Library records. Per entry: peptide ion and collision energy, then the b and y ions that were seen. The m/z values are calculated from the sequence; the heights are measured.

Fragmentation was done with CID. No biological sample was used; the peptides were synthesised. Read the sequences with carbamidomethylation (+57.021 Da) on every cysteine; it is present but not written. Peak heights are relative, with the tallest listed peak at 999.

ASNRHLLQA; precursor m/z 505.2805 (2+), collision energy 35
  792.448 | 340 b7
  679.363 | 180 b6
  581.341 | 20 y5
  566.279 | 60 b5
  469.762 | 60 y8^2
  460.757 | 999 b8^2
  444.282 | 20 y4
  429.220 | 30 b4
  426.246 | 30 y7^2
  396.727 | 130 b7^2
  340.185 | 30 b6^2
  331.198 | 60 y3
  218.114 | 80 y2

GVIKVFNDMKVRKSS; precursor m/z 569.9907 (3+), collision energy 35
  1064.552 | 10 y9
  1004.523 | 40 b9
  950.509 | 20 y8
  873.483 | 320 b8
  835.482 | 70 y7
  801.961 | 80 b14^2
  776.437 | 490 y13^2
  758.456 | 80 b7
  719.895 | 490 y12^2
  704.441 | 170 y6
  694.398 | 50 b12^2
  655.848 | 559 y11^2
  644.413 | 50 b6
  616.347 | 30 b11^2
  606.314 | 420 y10^2
  576.346 | 200 y5
  532.779 | 70 y9^2
  502.765 | 20 b9^2
  497.345 | 90 b5
  477.278 | 110 y4
  475.758 | 30 y8^2
  437.245 | 20 b8^2
  418.245 | 999 y7^2
  398.276 | 30 b4
  352.724 | 70 y6^2
  322.710 | 10 b6^2
  321.177 | 20 y3
  270.181 | 30 b3
  239.143 | 10 y4^2
  193.082 | 10 y2

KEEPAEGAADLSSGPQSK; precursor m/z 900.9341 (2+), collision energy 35
  1672.766 | 20 y17
  1654.755 | 20 b17
  1567.724 | 20 b16
  1543.724 | 40 y16
  1414.681 | 490 y15
  1342.612 | 80 b14
  1317.628 | 50 y14
  1285.591 | 70 b13
  1246.591 | 120 y13
  1198.559 | 80 b12
  1117.548 | 509 y12
  1111.527 | 140 b11
  1060.527 | 140 y11
  998.443 | 340 b10
  989.490 | 210 y10
  918.453 | 210 y9
  883.416 | 999 b9
  836.887 | 40 y17^2
  827.881 | 70 b17^2
  812.378 | 120 b8
  803.426 | 440 y8
  784.365 | 40 b16^2
  772.365 | 80 y16^2
  741.341 | 50 b7
  720.336 | 10 b15^2
  707.844 | 120 y15^2
  690.342 | 260 y7
  684.320 | 170 b6
  671.810 | 40 b14^2
  659.318 | 30 y14^2
  643.299 | 20 b13^2
  603.310 | 140 y6
  599.783 | 30 b12^2
  559.278 | 20 y12^2
  556.267 | 50 b11^2
  555.277 | 80 b5
  530.767 | 10 y11^2
  516.278 | 130 y5
  495.249 | 20 y10^2
  484.240 | 20 b4
  459.730 | 30 y9^2
  459.256 | 60 y4
  442.211 | 30 b9^2
  387.187 | 100 b3
  258.145 | 10 b2

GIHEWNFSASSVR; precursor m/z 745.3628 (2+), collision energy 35
  1319.613 | 20 y11
  1315.607 | 30 b12
  1182.554 | 500 y10
  1129.506 | 50 b10
  1053.511 | 769 y9
  1042.474 | 70 b9
  971.437 | 50 b8
  884.405 | 110 b7
  867.432 | 470 y8
  753.389 | 190 y7
  737.337 | 400 b6
  716.852 | 80 y12^2
  660.310 | 999 y11^2
  623.294 | 180 b5
  606.321 | 210 y6
  519.289 | 80 y5
  448.251 | 100 y4
  437.214 | 270 b4
  361.219 | 40 y3
  308.172 | 170 b3
  274.187 | 10 y2

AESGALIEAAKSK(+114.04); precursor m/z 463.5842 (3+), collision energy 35
  771.388 | 30 b8
  747.400 | 40 y6
  659.354 | 30 y12^2
  642.346 | 40 b7
  618.357 | 80 y5
  594.833 | 999 y11^2
  564.798 | 100 b12^2
  551.317 | 40 y10^2
  547.320 | 90 y4
  529.262 | 50 b6
  476.283 | 80 y3
  430.745 | 40 y7^2
  416.178 | 20 b5
  374.203 | 40 y6^2
  309.682 | 40 y5^2
  288.119 | 10 b3
  261.156 | 10 y1
  201.087 | 110 b2

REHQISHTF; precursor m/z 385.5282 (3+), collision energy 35
  751.385 | 50 b6
  664.353 | 50 b5
  604.309 | 250 y5
  551.268 | 100 b4
  495.249 | 599 b8^2
  491.225 | 250 y4
  444.725 | 549 b7^2
  423.210 | 999 b3
  404.193 | 50 y3
  376.196 | 300 b6^2
  366.687 | 400 y6^2
  332.680 | 200 b5^2
  302.658 | 100 y5^2
  286.151 | 100 b2
  276.138 | 699 b4^2
  267.134 | 500 y2
  212.109 | 150 b3^2
  166.086 | 350 y1

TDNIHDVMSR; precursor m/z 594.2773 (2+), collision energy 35
  1013.436 | 10 b9
  971.473 | 50 y8
  926.404 | 40 b8
  857.430 | 130 y7
  795.363 | 80 b7
  744.346 | 999 y6
  696.295 | 110 b6
  607.287 | 420 y5
  581.268 | 140 b5
  543.753 | 90 y9^2
  492.260 | 240 y4
  486.240 | 490 y8^2
  444.209 | 70 b4
  429.219 | 50 y7^2
  398.185 | 10 b7^2
  393.191 | 120 y3
  372.677 | 210 y6^2
  331.125 | 150 b3
  262.151 | 30 y2
  217.082 | 40 b2

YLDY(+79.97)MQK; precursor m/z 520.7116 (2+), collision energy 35
  894.310 | 50 b6
  877.353 | 80 y6
  766.252 | 30 b5
  764.268 | 999 y5
  649.242 | 130 y4
  635.211 | 20 b4
  439.180 | 30 y6^2
  406.212 | 20 y3
  392.182 | 50 b3
  277.155 | 180 b2

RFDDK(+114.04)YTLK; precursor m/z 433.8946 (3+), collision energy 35
  939.432 | 20 b6
  776.369 | 50 b5
  766.446 | 10 y5
  577.285 | 430 b8^2
  572.288 | 10 y8^2
  534.231 | 470 b4
  524.308 | 999 y4
  520.743 | 260 b7^2
  498.753 | 40 y7^2
  470.220 | 270 b6^2
  441.240 | 160 y6^2
  419.204 | 789 b3
  388.688 | 400 b5^2
  383.727 | 869 y5^2
  361.245 | 549 y3
  304.177 | 60 b2
  262.658 | 30 y4^2
  260.197 | 260 y2
  147.113 | 220 y1

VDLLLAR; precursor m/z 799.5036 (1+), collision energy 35
  585.408 | 999 y5
  554.355 | 10 b5
  441.271 | 20 b4
  328.187 | 30 b3

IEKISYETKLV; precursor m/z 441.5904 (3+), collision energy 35
  964.499 | 10 b8
  952.535 | 30 y8
  839.451 | 30 y7
  752.419 | 30 y6
  734.408 | 40 b6
  605.340 | 999 y10^2
  603.342 | 150 b10^2
  589.356 | 250 y5
  571.345 | 110 b5
  546.800 | 150 b9^2
  540.819 | 709 y9^2
  484.313 | 40 b4
  482.753 | 60 b8^2
  476.771 | 20 y8^2
  460.313 | 260 y4
  432.229 | 410 b7^2
  420.229 | 90 y7^2
  376.713 | 110 y6^2
  371.229 | 50 b3
  367.708 | 80 b6^2
  359.265 | 100 y3
  295.181 | 10 y5^2
  286.176 | 440 b5^2
  243.134 | 200 b2
  231.170 | 80 y2

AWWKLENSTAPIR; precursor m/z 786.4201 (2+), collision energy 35
  1397.721 | 60 b12
  1314.716 | 120 y11
  1187.584 | 130 b10
  1128.637 | 290 y10
  1116.547 | 50 b9
  1015.500 | 30 b8
  1000.542 | 999 y9
  928.468 | 70 b7
  887.458 | 669 y8
  814.425 | 130 b6
  758.416 | 490 y7
  750.902 | 130 y12^2
  699.364 | 30 b12^2
  685.382 | 230 b5
  657.862 | 859 y11^2
  644.373 | 180 y6
  642.822 | 20 b11^2
  594.296 | 10 b10^2
  572.298 | 60 b4
  564.822 | 220 y10^2
  558.777 | 40 b9^2
  557.341 | 140 y5
  508.253 | 20 b8^2
  500.775 | 10 y9^2
  456.293 | 150 y4
  444.203 | 100 b3
  385.256 | 260 y3
  288.203 | 10 y2
  258.124 | 80 b2